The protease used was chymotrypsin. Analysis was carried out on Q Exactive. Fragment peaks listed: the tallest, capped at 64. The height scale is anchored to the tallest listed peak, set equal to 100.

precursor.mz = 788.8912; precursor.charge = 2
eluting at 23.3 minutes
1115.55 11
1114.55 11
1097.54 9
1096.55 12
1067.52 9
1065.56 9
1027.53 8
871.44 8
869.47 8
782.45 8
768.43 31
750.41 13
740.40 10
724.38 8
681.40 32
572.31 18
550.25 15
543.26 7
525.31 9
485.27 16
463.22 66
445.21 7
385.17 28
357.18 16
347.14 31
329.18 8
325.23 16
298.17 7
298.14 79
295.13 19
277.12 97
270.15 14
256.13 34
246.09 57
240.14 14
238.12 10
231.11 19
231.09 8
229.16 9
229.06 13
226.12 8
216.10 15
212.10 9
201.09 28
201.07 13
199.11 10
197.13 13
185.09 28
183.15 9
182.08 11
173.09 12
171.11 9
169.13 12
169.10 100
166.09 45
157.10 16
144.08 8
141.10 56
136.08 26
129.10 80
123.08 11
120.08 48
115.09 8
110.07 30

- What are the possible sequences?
  MNTPVKAEGVSPAEF
Probability correct: 99%
Next best: none found

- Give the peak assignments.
  imm F at 120.08, y1 at 166.09, b2-NH3 at 229.06, int SPA-H2O at 238.12, b2 at 246.09, int SPA at 256.13, y2-H2O at 277.12, y2 at 295.13, int PAE at 298.14, int PVK at 325.23, int KAE at 329.18, b3 at 347.14, int AEGV at 357.18, int SPAE at 385.17, y4-H2O at 445.21, y4 at 463.22, b5 at 543.26, y5 at 550.25, b7-H2O at 724.38, b8 at 871.44, b10 at 1027.53, b11-H2O at 1096.55, b11-NH3 at 1097.54, b11 at 1114.55, b11 iso1 at 1115.55